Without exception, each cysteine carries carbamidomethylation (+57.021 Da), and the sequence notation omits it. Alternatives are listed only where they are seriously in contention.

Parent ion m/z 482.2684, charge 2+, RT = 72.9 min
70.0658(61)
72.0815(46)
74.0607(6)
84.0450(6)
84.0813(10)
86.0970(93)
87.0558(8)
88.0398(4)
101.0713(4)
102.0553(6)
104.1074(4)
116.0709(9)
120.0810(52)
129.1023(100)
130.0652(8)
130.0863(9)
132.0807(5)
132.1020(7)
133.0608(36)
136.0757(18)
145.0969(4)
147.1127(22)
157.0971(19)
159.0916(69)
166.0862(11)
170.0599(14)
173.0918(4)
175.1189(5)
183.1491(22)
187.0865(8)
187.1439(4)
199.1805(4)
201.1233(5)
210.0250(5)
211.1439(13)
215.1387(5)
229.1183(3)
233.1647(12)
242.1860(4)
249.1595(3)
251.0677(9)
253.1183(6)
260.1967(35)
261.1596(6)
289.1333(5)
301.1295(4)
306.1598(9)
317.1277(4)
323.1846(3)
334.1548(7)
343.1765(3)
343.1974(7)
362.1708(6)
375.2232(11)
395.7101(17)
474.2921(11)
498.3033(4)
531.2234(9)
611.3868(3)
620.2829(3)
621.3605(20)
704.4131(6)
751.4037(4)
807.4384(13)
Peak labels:
Imm-V 72.0815
Imm-K-NH3 84.0813
Imm-L/I 86.0970
Imm-D 88.0398
Imm-F 120.0810
a2 129.1023
y1-NH3 130.0863
y1 147.1127
b2 157.0971
Imm-W 159.0916
internal DL-CO 201.1233
internal DL 229.1183
y2-H2O 242.1860
y2 260.1967
internal WF-CO 306.1598
internal WF 334.1548
b3 343.1765
internal FVD 362.1708
y3 375.2232
y6-NH3++ 395.7101
y4 474.2921
y5 621.3605
y6 807.4384
Proposed peptides:
#1 GVWFVDLK (99%)
Modified residues: none
Molecular formula: C48H70N10O11
Calculated mass: 962.5226 Da
Intensity explained: 61%
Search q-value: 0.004
Species: Porites lobata

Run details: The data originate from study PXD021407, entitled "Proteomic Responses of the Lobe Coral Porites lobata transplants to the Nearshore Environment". The sample comes from Porites lobata. Experimental condition: material: coral fragment; extract: host S9 post-mitochondrial protein fraction, tryptic digest. Digestion protease: trypsin. Fragmentation was carried out by HCD, with Q Exactive as the instrument.